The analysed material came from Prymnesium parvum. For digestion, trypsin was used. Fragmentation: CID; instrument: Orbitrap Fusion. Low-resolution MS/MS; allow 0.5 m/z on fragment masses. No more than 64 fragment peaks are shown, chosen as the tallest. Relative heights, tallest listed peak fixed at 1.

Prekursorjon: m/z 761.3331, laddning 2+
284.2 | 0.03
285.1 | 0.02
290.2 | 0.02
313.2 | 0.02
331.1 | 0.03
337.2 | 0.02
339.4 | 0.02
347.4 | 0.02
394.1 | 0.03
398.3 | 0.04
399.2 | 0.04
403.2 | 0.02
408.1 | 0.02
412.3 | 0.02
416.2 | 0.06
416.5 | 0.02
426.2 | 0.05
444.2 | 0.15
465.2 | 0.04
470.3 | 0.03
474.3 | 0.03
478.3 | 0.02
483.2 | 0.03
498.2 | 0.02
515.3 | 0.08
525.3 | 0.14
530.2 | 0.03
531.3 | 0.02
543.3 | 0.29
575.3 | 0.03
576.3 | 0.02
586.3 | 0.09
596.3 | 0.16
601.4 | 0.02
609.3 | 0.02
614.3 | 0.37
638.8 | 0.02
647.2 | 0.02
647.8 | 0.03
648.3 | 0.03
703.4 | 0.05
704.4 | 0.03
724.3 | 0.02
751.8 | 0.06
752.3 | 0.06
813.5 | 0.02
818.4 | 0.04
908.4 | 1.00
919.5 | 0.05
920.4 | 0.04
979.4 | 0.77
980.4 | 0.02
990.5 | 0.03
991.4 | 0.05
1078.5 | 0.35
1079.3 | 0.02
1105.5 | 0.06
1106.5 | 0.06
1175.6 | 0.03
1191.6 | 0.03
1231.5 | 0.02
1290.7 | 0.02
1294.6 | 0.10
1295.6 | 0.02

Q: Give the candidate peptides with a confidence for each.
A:
- AGSDIVAPSDMMDGR, almost certain

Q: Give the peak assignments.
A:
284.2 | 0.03 ?
285.1 | 0.02 ?
290.2 | 0.02 ?
313.2 | 0.02 b4-H2O
331.1 | 0.03 b4
337.2 | 0.02 ?
339.4 | 0.02 ?
347.4 | 0.02 ?
394.1 | 0.03 ?
398.3 | 0.04 ?
399.2 | 0.04 ?
403.2 | 0.02 ?
408.1 | 0.02 ?
412.3 | 0.02 ?
416.2 | 0.06 a5
416.5 | 0.02 ?
426.2 | 0.05 b5-H2O
444.2 | 0.15 b5
465.2 | 0.04 ?
470.3 | 0.03 ?
474.3 | 0.03 ?
478.3 | 0.02 y4
483.2 | 0.03 ?
498.2 | 0.02 ?
515.3 | 0.08 a6
525.3 | 0.14 b6-H2O
530.2 | 0.03 ?
531.3 | 0.02 ?
543.3 | 0.29 b6
575.3 | 0.03 ?
576.3 | 0.02 ?
586.3 | 0.09 a7
596.3 | 0.16 b7-H2O or y11²⁺
601.4 | 0.02 ?
609.3 | 0.02 y5
614.3 | 0.37 b7
638.8 | 0.02 ?
647.2 | 0.02 ?
647.8 | 0.03 ?
648.3 | 0.03 ?
703.4 | 0.05 ?
704.4 | 0.03 ?
724.3 | 0.02 y6
751.8 | 0.06 ?
752.3 | 0.06 prec-H2O²⁺
813.5 | 0.02 ?
818.4 | 0.04 ?
908.4 | 1.00 y8
919.5 | 0.05 ?
920.4 | 0.04 ?
979.4 | 0.77 y9
980.4 | 0.02 y9 isotope
990.5 | 0.03 ?
991.4 | 0.05 ?
1078.5 | 0.35 y10
1079.3 | 0.02 ?
1105.5 | 0.06 ?
1106.5 | 0.06 ?
1175.6 | 0.03 b12
1191.6 | 0.03 y11
1231.5 | 0.02 ?
1290.7 | 0.02 ?
1294.6 | 0.10 ?
1295.6 | 0.02 ?

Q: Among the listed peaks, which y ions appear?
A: y4, y5, y6, y8, y9, y10 and y11.